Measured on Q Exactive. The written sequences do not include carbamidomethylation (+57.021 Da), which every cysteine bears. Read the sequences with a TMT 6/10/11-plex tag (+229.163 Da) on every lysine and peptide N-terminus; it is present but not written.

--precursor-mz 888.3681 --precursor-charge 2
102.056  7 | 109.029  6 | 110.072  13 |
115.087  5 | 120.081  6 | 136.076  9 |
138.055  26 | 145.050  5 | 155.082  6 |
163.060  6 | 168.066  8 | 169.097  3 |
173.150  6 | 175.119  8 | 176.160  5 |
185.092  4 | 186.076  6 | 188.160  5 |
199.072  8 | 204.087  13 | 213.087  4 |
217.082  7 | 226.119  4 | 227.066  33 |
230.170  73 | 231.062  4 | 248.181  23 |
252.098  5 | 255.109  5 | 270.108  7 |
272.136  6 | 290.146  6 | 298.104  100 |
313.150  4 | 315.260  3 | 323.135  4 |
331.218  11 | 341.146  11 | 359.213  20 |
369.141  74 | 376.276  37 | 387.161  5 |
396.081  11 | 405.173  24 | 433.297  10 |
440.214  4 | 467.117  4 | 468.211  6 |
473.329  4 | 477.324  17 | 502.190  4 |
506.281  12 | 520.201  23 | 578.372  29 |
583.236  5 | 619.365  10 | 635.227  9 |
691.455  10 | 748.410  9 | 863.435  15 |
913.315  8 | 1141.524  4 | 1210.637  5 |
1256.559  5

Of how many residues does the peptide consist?
Residue count: 12.

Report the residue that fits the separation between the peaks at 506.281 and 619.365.
The two peaks differ by 113.084; this matches leucine or isoleucine (L/I), residue mass 113.084.

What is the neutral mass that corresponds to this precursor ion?
It is 1774.722 Da, since (m/z − 1.00728) × 2 gives that value.

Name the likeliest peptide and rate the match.
* EFLEDYDDDRDD (confidence 90%)

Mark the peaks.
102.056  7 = immonium E | 109.029  6 = ? | 110.072  13 = ? |
115.087  5 = ? | 120.081  6 = immonium F | 136.076  9 = immonium Y |
138.055  26 = ? | 145.050  5 = ? | 155.082  6 = ? |
163.060  6 = ? | 168.066  8 = ? | 169.097  3 = ? |
173.150  6 = ? | 175.119  8 = ? | 176.160  5 = ? |
185.092  4 = ? | 186.076  6 = ? | 188.160  5 = ? |
199.072  8 = ? | 204.087  13 = ? | 213.087  4 = ? |
217.082  7 = ? | 226.119  4 = ? | 227.066  33 = ? |
230.170  73 = tag ion | 231.062  4 = y_2-18 | 248.181  23 = ? |
252.098  5 = ? | 255.109  5 = ? | 270.108  7 = ? |
272.136  6 = ? | 290.146  6 = ? | 298.104  100 = ? |
313.150  4 = ? | 315.260  3 = ? | 323.135  4 = ? |
331.218  11 = a_1 | 341.146  11 = ? | 359.213  20 = b_1 |
369.141  74 = ? | 376.276  37 = ? | 387.161  5 = y_3-18 |
396.081  11 = ? | 405.173  24 = y_3 | 433.297  10 = ? |
440.214  4 = ? | 467.117  4 = ? | 468.211  6 = ? |
473.329  4 = ? | 477.324  17 = ? | 502.190  4 = y_4-18 |
506.281  12 = b_2 | 520.201  23 = y_4 | 578.372  29 = ? |
583.236  5 = ? | 619.365  10 = b_3 | 635.227  9 = y_5 |
691.455  10 = ? | 748.410  9 = b_4 | 863.435  15 = b_5 |
913.315  8 = y_7 | 1141.524  4 = b_7 | 1210.637  5 = ? |
1256.559  5 = b_8

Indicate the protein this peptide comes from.
RNA-binding protein 25 (RBM25, P49756), residues 498 to 509.